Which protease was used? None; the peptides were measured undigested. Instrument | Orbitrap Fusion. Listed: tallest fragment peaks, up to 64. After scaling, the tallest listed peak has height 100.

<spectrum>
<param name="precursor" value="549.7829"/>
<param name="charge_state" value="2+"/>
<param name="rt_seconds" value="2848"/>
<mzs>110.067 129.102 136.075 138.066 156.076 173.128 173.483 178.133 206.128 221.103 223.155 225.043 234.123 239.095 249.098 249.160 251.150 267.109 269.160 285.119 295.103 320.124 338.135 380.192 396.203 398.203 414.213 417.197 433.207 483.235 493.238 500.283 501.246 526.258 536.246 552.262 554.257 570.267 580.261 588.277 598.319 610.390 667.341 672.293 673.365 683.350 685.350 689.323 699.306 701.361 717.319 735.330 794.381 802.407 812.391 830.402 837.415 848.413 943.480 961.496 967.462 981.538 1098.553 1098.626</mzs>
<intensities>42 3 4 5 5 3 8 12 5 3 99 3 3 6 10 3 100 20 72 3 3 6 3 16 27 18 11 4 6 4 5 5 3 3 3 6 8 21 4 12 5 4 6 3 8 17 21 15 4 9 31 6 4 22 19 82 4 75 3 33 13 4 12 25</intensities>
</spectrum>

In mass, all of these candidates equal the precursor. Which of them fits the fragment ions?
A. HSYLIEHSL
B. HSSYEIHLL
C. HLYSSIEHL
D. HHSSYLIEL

C (HLYSSIEHL). Matched fragment ions of the b and y series: 4 for A, 3 for B, 13 for C and 2 for D.

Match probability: 0.99
Peaks accounted for:
269.160	y2
398.203	y3
598.319	y5
685.350	y6
848.413	y7
961.496	y8
251.150	b2
414.213	b3
501.246	b4
588.277	b5
701.361	b6
830.402	b7
967.462	b8
380.192	y3-H2O
667.341	y6-H2O
943.480	y8-H2O
396.203	b3-H2O
483.235	b4-H2O
570.267	b5-H2O
683.350	b6-H2O
812.391	b7-H2O
223.155	a2
673.365	a6
802.407	a7
1098.553	precursor
249.098	internal EH-H2O
267.109	internal EH
320.124	internal YSS-H2O
338.135	internal YSS
417.197	internal SSIE
136.075	imm. Y